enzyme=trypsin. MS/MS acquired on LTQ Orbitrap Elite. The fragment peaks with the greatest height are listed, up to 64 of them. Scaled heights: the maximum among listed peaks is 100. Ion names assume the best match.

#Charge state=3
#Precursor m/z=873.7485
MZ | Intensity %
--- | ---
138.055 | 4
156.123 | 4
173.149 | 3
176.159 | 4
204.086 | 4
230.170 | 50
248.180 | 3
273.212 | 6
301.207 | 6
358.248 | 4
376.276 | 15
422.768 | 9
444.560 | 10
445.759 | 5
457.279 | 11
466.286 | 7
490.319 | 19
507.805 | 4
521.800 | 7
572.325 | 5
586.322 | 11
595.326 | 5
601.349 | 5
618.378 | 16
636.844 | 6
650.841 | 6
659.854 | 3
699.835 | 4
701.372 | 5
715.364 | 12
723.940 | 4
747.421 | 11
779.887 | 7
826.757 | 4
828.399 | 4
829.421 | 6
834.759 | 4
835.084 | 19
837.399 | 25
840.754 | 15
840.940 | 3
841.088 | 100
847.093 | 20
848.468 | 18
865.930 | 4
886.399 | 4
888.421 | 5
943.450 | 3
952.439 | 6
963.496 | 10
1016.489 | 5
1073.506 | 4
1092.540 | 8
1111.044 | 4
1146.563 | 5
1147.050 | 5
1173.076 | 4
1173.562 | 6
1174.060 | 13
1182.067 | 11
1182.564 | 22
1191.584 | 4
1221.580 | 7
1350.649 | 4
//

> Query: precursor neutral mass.
2618.224 Da, from (m/z − 1.00728) × 3.

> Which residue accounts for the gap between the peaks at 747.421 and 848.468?
The gap amounts to 101.047; the matching residue is threonine (T) at residue mass 101.048.

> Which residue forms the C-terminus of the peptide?
That is lysine (K).

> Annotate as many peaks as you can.
230.17	whole tag
273.21	a1
301.21	b1
358.25	b3 2+
376.28	y1
422.77	b4 2+
457.28	b5-H3PO4 2+
490.32	y2
521.80	b6-H3PO4 2+
586.32	b7-H3PO4 2+
601.35	y3-NH3
618.38	y3
650.84	b8-H3PO4 2+
699.84	b8 2+
715.36	b9-H3PO4 2+
747.42	y4
779.89	b10-H3PO4 2+
837.40	b11-H3PO4 2+
841.09	parent-H3PO4 3+
848.47	y5
952.44	b13-H3PO4 2+
963.50	y6
1073.51	b15-H3PO4 2+
1092.54	y7
1221.58	y8

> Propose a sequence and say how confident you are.
[TMT6plex]-AGK[TMT6plex]ES[Phospho]EEEEEDTEQNK[TMT6plex] (0.99)